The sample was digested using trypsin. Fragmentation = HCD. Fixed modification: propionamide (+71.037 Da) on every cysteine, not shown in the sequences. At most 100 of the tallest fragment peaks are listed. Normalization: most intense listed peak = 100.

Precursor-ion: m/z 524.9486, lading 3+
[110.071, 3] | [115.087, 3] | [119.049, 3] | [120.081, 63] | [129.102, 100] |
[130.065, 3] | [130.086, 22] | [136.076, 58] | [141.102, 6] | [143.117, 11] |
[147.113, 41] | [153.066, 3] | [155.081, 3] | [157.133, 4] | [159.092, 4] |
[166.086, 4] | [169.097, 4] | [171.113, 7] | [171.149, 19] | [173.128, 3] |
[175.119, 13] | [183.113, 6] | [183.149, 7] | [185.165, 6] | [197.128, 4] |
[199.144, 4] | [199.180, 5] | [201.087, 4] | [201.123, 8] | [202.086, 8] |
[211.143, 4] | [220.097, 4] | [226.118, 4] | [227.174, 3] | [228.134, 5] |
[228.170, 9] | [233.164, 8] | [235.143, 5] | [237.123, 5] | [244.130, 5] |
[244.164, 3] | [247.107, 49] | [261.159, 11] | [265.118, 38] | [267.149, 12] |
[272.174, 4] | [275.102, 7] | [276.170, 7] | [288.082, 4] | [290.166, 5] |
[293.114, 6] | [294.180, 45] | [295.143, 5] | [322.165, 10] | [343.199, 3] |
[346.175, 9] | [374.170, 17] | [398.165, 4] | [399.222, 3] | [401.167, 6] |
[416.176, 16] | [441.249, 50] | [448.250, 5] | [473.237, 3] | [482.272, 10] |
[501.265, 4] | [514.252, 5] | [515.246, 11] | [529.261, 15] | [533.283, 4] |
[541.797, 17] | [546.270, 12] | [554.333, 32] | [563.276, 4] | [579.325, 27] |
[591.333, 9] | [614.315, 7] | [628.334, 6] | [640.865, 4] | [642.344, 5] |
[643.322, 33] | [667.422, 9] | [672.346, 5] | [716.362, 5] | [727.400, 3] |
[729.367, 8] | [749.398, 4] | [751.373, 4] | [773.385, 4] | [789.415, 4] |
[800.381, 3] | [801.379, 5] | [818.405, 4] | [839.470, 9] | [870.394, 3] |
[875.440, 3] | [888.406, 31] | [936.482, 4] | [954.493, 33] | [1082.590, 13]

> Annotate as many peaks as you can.
* 147.11 = y1
* 294.18 = y2
* 441.25 = y3
* 554.33 = y4
* 667.42 = y5
* 839.47 = y7
* 954.49 = y8
* 1082.59 = y9
* 541.80 = y9++
* 591.33 = y10++
* 640.87 = y11++
* 293.11 = b2
* 129.10 = y1-H2O
* 130.09 = y1-NH3
* 276.17 = y2-H2O
* 936.48 = y8-H2O
* 533.28 = y9-NH3++
* 275.10 = b2-H2O
* 374.17 = b3-H2O
* 473.24 = b4-H2O
* 716.36 = b6-H2O
* 773.39 = b7-H2O
* 888.41 = b8-H2O
* 265.12 = a2
* 171.15 = int. VV-CO
* 199.14 = int. VV
* 199.18 = int. II-CO
* 227.17 = int. II
* 228.17 = int. VK
* 233.16 = int. IF-CO
* 244.13 = int. KD
* 261.16 = int. IF
* 267.15 = int. FF-CO
* 288.08 = int. DGD
* 295.14 = int. FF
* 343.20 = int. VKD
* 399.22 = int. GDII
* 401.17 = int. DGDI
* 416.18 = int. KDGD
* 120.08 = F immonium
* 136.08 = Y immonium

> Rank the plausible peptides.
EYVVKDGDIIFFK
Conf.: 99%

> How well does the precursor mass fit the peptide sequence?
The mass error is +0.3 ppm, as the calculated m/z is 524.9485.

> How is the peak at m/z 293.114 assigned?
The signal at m/z 293.114 corresponds to b2, namely the first 2 residues (EY), charge 1+.